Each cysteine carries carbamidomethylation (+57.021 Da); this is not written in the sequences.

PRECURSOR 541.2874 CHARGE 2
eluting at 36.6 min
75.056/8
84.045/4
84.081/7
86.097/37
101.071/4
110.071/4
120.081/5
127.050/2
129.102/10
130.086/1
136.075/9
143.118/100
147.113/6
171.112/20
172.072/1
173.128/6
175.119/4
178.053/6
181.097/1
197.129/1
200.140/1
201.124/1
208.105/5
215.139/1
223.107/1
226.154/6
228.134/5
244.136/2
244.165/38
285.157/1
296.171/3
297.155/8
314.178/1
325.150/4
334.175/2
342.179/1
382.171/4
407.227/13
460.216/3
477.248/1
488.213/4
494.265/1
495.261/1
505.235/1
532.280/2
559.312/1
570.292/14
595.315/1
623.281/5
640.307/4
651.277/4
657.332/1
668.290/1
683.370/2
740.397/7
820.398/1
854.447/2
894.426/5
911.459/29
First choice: GIGNGIYYPK (confidence 99%)
Mods: none | Formula: C51H76N12O14 | Monoisotopic mass: 1080.5604 Da | Precursor mass error: -0.1 ppm | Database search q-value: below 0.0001 | Protein: Aminotransferase (RAM_01055, A0A9R0NQF5) | Residues: 300-309 | Species: Amycolatopsis mediterranei | Residues the ladder does not order: G1-I2
Marked peaks:
K-NH3 immonium: 84.081
L/I immonium: 86.097
y1-H2O: 129.102
y1-NH3: 130.086
Y immonium: 136.075
a2: 143.118
y1: 147.113
b2: 171.112
int. GN: 172.072
a3: 200.140
y2-H2O: 226.154
b3: 228.134
y2: 244.165
int. IGN: 285.157
b4-NH3: 325.150
int. GIY: 334.175
b4: 342.179
b5-NH3: 382.171
y3: 407.227
b6-NH3: 495.261
precursor-H2O++: 532.280
y4: 570.292
b7-H2O: 657.332
y5: 683.370
y6: 740.397
b8-H2O: 820.398
y7: 854.447
y8-NH3: 894.426
y8: 911.459

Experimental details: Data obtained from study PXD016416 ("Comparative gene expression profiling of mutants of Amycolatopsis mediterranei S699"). Sample species: Amycolatopsis mediterranei S699. Proteins were proteolysed with trypsin. MS used: Q Exactive.